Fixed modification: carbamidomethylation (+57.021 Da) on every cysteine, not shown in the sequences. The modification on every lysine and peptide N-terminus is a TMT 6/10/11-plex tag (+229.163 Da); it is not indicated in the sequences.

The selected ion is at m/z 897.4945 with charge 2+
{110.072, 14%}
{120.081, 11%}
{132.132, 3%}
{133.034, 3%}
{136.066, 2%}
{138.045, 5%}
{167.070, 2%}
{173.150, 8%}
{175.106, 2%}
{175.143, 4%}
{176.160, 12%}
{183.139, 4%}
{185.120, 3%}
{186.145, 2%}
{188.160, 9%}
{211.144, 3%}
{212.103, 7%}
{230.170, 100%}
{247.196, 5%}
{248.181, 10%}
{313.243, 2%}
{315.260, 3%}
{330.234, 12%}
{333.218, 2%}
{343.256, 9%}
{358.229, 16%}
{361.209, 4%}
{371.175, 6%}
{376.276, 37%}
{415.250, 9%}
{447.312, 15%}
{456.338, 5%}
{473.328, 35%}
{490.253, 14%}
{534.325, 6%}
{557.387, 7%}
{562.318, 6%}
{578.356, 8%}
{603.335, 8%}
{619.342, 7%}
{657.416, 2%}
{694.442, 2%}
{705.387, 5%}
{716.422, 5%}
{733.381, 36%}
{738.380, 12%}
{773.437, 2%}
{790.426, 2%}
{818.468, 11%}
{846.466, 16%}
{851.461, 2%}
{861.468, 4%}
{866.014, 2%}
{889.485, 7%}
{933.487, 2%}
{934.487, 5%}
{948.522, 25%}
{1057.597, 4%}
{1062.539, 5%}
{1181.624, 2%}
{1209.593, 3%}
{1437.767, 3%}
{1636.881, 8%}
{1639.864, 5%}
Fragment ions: 376.276 y(1) +K | 447.312 y(2) +A | 578.356 y(3) +M | 738.380 y(4) +C | 851.461 y(5) +I | 948.522 y(6) +P | 358.229 b(1) +Q | 415.250 b(2) +G | 562.318 b(3) +F | 619.342 b(4) +G | 733.381 b(5) +N | 846.466 b(6) +L | 330.234 a(1) | 534.325 a(3) | 705.387 a(5) | 818.468 a(6) | 371.175 int(PIC) | 120.081 immonium F | 230.170 tag ion
Candidate: QGFGNLPICMAK, probability 0.99
Formula: C74[13C]8H134N18[15N]2O20S2
Error: +0.6 ppm
Share of listed intensity explained: 57%
Backbone bonds with an ion: 11 of 11
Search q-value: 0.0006
Neutral mass: 1792.974 Da

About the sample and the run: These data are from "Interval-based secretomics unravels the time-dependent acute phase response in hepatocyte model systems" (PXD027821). organism=Homo sapiens. Sample conditions: material: secretome (cell culture supernatant). For digestion, trypsin was used. Acquisition was done on Q Exactive.